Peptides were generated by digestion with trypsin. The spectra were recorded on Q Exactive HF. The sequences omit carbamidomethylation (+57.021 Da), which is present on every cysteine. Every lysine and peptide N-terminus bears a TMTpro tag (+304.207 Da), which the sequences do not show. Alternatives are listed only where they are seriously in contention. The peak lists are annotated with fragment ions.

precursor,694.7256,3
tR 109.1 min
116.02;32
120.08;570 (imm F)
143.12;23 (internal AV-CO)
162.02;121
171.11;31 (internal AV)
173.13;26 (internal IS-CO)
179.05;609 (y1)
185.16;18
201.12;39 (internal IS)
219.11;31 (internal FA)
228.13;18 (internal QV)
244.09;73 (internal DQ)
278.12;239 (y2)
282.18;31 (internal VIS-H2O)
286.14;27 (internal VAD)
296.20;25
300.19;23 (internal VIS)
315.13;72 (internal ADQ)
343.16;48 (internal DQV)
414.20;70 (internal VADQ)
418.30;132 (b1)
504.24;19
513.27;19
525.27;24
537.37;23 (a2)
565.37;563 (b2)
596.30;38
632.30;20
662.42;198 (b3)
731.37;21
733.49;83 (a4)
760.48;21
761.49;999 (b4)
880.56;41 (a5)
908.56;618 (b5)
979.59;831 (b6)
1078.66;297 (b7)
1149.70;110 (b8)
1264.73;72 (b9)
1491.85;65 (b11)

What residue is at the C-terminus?
Cysteine (C).

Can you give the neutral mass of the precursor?
Take the m/z, subtract 1.00728, multiply what remains by 3, and you get 2081.155 Da.

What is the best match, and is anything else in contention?
LFPVFAVADQVISIVC
Chance of being right: 0.99

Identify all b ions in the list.
b1, b2, b3, b4, b5, b6, b7, b8, b9 and b11.